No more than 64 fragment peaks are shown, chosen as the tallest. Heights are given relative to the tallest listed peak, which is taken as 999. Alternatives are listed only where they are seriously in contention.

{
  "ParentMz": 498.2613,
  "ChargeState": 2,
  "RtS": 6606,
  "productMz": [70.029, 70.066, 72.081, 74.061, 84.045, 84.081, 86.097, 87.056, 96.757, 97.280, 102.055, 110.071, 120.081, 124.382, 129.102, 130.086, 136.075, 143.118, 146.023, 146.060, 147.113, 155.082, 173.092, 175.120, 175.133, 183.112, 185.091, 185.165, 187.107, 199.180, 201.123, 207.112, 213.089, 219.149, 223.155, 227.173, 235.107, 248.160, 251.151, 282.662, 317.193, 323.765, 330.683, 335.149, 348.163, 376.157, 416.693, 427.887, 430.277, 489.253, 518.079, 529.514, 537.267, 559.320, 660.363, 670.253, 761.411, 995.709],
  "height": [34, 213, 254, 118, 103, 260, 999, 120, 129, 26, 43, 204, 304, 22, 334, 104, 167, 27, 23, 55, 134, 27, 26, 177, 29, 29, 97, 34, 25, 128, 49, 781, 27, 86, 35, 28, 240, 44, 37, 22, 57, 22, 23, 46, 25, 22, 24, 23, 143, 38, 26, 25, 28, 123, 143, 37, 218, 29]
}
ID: SFTTEIAAR 99%
Formula: C43H70N12O15
Error: -0.3 ppm
Bond coverage: 6 of 8
Protein match: Uncharacterized protein (TRIADDRAFT_37477, B3RU41)
Precursor neutral mass: 994.508 Da
Assigned peaks:
imm. T 74.061
imm. E-H2O 84.045
imm. L/I 86.097
imm. E 102.055
imm. F 120.081
y1 175.120
a2 207.112
b2 235.107
y3 317.193
y6^2 330.683
y4 430.277
prec-H2O^2 489.253
y5 559.320
y6 660.363
y7 761.411

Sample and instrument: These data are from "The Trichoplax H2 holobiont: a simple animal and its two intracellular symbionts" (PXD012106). Sampled organism(s): Trichoplax sp. H2. The protease here was trypsin. Instrument = Q Exactive; fragmentation = HCD.